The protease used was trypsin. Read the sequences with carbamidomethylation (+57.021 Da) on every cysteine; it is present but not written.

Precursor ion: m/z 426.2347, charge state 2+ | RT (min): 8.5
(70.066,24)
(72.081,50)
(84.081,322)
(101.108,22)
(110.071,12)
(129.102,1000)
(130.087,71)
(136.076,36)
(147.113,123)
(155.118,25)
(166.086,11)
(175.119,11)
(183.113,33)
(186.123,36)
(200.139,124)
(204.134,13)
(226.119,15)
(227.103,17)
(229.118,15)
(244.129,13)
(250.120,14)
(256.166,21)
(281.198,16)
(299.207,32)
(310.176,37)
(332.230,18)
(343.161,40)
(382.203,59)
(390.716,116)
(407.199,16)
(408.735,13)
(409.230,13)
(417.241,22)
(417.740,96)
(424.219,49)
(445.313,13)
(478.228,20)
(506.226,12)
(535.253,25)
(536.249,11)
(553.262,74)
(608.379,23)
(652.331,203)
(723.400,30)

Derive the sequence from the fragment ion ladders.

The precursor m/z of 426.2347 at charge 2+ translates to a neutral mass of 850.455 Da.

y-ion series, C-terminus onward, starting at 19.018 (water plus a proton):
y1 147.113: +128.095 = K
y2 310.176: +163.063 = Y
y3 424.219: +114.043 = N
y4 553.262: +129.043 = E
y5 652.331: +99.069 = V
Taking the last y ion from MH+ leaves 199.13 = maybe A + K; order not shown

b fragments, read from the N-terminus, starting with one proton (1.007):
b2 200.139: +199.132 = maybe A + K; order not shown
b3 299.207: +99.068 = V

These singly charged ions give only part of the sequence: (199.132 Da)VENYK.

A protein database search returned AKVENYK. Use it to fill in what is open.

- AK: calculated 199.132, observed 199.132
Whole peptide: calculated 850.455 Da, measured 850.455.

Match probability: 99%
Identified fragments: 147.113 (y(1)), 310.176 (y(2)), 424.219 (y(3)), 553.262 (y(4)), 652.331 (y(5)), 390.716 (y(6)++), 200.139 (b(2)), 299.207 (b(3)), 129.102 (y(1)-H2O), 130.087 (y(1)-NH3), 535.253 (y(4)-H2O), 382.203 (y(6)-NH3++), 183.113 (b(2)-NH3), 281.198 (b(3)-H2O), 343.161 (VEN internal), 506.226 (VENY internal), 72.081 (immonium V), 84.081 (immonium K-NH3), 101.108 (immonium K), 136.076 (immonium Y)
Likely interfering peptide: KDYLGKK [z=2] - 244.129 (b(2)), 332.230 (y(3)), 445.313 (y(4)), 608.379 (y(5)), 723.400 (y(6))